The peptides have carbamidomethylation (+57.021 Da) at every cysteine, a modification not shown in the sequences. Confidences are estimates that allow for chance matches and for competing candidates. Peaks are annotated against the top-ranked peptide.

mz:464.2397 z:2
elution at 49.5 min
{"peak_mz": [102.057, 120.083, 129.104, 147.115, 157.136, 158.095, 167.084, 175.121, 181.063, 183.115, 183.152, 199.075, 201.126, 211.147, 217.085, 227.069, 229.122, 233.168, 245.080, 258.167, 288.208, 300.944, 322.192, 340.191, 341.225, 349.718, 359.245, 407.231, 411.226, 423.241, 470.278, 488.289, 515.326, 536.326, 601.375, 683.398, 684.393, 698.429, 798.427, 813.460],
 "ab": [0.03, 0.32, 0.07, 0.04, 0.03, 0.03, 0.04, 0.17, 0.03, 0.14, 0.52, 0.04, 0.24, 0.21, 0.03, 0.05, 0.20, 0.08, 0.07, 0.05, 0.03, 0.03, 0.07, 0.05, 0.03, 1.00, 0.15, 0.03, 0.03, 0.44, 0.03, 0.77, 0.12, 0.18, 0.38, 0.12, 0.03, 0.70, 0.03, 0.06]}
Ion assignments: y1 175.12, y2 322.19, y3 423.24, y4 536.33, y5 683.40, y6 798.43, b2 245.08, y1-17 158.10, b2-18 227.07, a1 102.06, a2 217.09, F immonium 120.08
Leading candidate: EDFITFR (confidence 99%)
Calculated monoisotopic mass: 926.4498 Da
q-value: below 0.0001
Neutral mass: 926.465 Da
Order not fixed by the main ion series: none
Another precursor seems to contribute: LDPIEALR (2+, m/z 463.78): b2 229.12, y2 288.21, y3 359.25, y4 488.29, y5 601.38, y6 698.43, y7 813.46

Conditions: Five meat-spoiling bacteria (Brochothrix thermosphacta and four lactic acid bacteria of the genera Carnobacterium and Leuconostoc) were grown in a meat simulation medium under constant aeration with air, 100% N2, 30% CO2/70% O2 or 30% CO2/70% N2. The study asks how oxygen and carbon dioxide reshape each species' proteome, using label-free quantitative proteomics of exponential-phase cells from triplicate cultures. Recorded for this sample: material: bacterial cells; medium: meat simulation medium; time: exponential growth phase. Proteins were cut into peptides with trypsin. Fragmentation by HCD; spectra measured on Q Exactive HF-X.